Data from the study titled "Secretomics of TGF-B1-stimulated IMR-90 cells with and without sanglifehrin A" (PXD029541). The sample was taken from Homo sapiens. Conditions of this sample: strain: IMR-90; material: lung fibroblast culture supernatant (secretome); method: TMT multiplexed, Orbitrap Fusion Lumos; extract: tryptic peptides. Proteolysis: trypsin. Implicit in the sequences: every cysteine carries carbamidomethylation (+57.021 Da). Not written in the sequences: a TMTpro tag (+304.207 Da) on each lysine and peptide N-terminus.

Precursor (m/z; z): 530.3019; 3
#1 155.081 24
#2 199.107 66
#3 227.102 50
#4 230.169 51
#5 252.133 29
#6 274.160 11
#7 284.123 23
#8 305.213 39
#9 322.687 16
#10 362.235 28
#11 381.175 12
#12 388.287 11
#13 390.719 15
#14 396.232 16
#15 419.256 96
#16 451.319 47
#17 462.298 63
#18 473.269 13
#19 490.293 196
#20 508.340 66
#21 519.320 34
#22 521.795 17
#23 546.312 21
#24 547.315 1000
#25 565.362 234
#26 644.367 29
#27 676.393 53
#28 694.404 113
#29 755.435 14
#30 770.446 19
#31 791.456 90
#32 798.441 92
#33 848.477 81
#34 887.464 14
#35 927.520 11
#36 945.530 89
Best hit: GGAGPPGPEGGK
Match confidence: firm
PTMs: only the fixed ones
Elemental formula: C57[13C]14H115N15[15N]4O21
Calculated monoisotopic mass: 1587.8866 Da
Precursor error: -1.7 ppm
Bonds covered: 11 of 11
Protein's organism: Homo sapiens
Neutral mass: 1587.884 Da
Peak labels:
547.315 → b4
565.362 → y3
490.293 → b3
694.404 → y4
419.256 → b2
798.441 → b7
791.456 → y5
945.530 → y7
848.477 → y6
199.107 → internal-PE-CO
508.340 → y2
462.298 → a3
676.393 → y4-H2O
227.102 → internal-PE
451.319 → y1
305.213 → intact tag
519.320 → a4
252.133 → internal-GPP
644.367 → b5
362.235 → b1
155.081 → internal-GP
284.123 → internal-GPE
770.446 → a7
521.795 → y8++
396.232 → y5++
473.269 → y7++
381.175 → internal-PGPE
927.520 → y7-H2O